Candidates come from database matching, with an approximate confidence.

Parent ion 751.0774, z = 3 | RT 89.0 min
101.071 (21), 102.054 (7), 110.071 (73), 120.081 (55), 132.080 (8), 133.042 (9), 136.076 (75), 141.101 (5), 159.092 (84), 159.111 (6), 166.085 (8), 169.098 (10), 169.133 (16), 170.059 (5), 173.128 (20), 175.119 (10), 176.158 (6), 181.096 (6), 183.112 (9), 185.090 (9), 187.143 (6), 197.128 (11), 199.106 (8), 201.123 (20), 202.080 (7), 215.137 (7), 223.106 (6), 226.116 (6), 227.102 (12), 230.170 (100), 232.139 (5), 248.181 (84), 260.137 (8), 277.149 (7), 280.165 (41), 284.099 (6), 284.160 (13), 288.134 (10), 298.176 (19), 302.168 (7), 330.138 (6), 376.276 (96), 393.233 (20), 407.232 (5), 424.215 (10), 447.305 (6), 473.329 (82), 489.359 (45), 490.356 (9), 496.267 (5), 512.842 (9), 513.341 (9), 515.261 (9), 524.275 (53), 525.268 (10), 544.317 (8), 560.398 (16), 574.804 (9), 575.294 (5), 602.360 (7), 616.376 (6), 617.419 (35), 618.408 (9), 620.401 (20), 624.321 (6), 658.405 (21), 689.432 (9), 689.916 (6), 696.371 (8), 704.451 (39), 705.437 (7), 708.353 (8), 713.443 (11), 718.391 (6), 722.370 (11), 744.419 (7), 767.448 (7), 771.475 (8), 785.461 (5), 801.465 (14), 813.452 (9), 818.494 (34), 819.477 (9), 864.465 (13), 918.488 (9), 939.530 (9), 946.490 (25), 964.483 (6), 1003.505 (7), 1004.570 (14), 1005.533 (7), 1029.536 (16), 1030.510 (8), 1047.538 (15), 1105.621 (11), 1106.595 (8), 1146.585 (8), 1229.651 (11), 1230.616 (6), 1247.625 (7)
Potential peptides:
* [TMT6plex]-YMPEPVTVTWNSGALK[TMT6plex] (prob. 99%)
Precursor mass error: -0.9 ppm | Explained intensity: 45% | Cleavages seen: 12 of 15 | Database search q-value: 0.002 | Precursor neutral mass: 2250.210 Da | Residues whose order the peaks leave open: P3-V6
Annotated peaks: 102.054 (E immonium); 136.076 (Y immonium); 159.092 (W immonium); 230.170 (tag ion); 280.165 (int. PVT-H2O); 298.176 (int. PVT); 330.138 (int. NSGA); 376.276 (y1); 393.233 (b1); 489.359 (y2); 524.275 (b2); 560.398 (y3); 617.419 (y4); 704.451 (y5); 801.465 (y6-NH3); 818.494 (y6); 946.490 (b6); 1004.570 (y7); 1029.536 (b7-H2O); 1047.538 (b7); 1105.621 (y8); 1229.651 (b9-H2O)

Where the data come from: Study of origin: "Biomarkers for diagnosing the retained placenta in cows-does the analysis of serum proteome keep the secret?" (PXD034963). Organism of origin: Bos taurus. Serum proteins (35 µg) reduced with DTT, alkylated with iodoacetamide, acetone-precipitated, trypsin-digested, TMT sixplex labelled with pooled internal standard; nanoLC on C18 50 cm column, 120 min gradient, Q Exactive DDA. Sample conditions: material: serum; time: 12-24 h after calving; mixed groups: retained placenta and physiologic puerperium samples plus pooled internal standard. Peptides were produced with trypsin as the protease. Instrument = Q Exactive.